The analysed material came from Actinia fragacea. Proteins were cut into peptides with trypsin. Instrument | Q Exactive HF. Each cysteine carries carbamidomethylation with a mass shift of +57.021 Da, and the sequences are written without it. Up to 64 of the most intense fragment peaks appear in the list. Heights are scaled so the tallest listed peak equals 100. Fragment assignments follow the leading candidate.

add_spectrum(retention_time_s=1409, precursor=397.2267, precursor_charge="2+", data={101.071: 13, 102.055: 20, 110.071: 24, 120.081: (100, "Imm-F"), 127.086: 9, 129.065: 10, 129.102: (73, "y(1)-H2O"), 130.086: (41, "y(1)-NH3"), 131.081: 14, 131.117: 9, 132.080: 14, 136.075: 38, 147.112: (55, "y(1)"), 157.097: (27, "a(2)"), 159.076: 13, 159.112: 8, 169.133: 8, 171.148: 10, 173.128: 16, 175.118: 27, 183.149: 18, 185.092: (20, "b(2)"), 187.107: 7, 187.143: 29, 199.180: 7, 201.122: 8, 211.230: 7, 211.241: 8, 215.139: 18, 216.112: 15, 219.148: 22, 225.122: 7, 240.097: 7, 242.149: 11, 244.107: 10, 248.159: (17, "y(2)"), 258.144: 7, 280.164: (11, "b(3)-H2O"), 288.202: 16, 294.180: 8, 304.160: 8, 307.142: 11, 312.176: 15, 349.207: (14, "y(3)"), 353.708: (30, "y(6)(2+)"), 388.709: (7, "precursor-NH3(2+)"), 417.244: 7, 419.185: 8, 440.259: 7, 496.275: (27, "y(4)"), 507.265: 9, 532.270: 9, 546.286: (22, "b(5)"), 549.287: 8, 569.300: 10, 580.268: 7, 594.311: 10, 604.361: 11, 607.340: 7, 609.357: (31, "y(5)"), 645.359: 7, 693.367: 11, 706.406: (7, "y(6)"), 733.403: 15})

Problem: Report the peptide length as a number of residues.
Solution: It contains 7 residues.

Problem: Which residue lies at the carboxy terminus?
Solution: K (lysine).

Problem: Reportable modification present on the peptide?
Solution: The answer is no.

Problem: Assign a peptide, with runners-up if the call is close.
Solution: SPLFTTK
Confidence in the match: 0.99
Runners-up: n/a

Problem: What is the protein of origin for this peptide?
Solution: Complement C1q subcomponent subunit B-like isoform X1 (LOC116299674, A0A6P8IDG2, Actinia tenebrosa), residues 197 to 203.

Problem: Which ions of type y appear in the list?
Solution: y1, y2, y3, y4, y5 and y6.

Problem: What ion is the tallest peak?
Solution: m/z 120.081 is due to Imm-F, that is, the immonium ion of phenylalanine.

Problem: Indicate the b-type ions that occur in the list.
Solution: b2 and b5.